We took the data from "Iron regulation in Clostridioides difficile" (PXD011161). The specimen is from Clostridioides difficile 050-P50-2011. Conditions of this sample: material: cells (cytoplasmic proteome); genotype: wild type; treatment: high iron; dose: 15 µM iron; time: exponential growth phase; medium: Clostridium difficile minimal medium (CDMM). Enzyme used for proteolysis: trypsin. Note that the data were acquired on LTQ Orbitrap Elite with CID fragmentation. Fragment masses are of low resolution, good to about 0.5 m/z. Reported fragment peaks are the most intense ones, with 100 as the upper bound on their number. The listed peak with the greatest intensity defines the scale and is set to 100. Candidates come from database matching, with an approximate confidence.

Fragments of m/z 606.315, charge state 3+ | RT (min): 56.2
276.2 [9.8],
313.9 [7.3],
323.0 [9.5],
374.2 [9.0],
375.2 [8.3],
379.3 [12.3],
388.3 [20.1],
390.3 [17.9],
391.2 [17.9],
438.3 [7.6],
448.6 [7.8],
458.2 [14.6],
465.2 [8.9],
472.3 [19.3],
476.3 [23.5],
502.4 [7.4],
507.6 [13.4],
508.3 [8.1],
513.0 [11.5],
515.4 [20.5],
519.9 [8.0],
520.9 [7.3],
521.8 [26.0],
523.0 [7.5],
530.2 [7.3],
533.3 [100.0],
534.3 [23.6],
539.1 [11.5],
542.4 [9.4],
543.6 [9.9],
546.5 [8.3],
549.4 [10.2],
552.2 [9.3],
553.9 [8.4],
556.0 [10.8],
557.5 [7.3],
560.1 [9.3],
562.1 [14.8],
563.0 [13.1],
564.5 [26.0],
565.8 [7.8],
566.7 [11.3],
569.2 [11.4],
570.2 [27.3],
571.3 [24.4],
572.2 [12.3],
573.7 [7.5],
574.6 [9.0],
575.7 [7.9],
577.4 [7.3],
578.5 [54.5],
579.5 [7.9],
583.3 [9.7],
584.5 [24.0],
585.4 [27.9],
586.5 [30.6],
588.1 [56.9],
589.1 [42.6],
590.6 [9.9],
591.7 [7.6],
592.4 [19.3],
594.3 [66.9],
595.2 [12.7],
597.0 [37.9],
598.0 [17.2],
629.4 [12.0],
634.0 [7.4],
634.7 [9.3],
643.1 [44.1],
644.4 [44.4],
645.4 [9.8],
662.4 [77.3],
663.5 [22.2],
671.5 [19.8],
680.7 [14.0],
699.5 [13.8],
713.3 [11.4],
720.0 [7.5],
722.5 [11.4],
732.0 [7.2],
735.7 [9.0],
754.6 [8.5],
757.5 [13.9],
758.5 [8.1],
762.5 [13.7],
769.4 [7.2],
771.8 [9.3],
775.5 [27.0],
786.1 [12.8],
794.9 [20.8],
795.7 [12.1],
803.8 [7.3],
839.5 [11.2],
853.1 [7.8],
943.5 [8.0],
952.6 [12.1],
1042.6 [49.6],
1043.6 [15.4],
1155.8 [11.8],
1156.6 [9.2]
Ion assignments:
276.2 → y2
458.2 → b4
472.3 → b8++
476.3 → y4
502.4 → y9++
521.8 → b9++
533.3 → y5
534.3 → y5 isotope
560.1 → y10++
578.5 → b10++
634.0 → b11-H2O++
643.1 → b11++
644.4 → y6-H2O
645.4 → y6-H2O isotope
662.4 → y6
663.5 → y6 isotope
680.7 → y12++
699.5 → b6
775.5 → y7
794.9 → y14++
943.5 → b8
1042.6 → b9
1043.6 → b9 isotope
Candidate: LDNDLKDEVLEGTVTR (possible, 50%); or LDNDLKDEVIEGTVTR (possible, 50%)
I/L variants: identical fragment masses.
Measured neutral mass: 1815.923 Da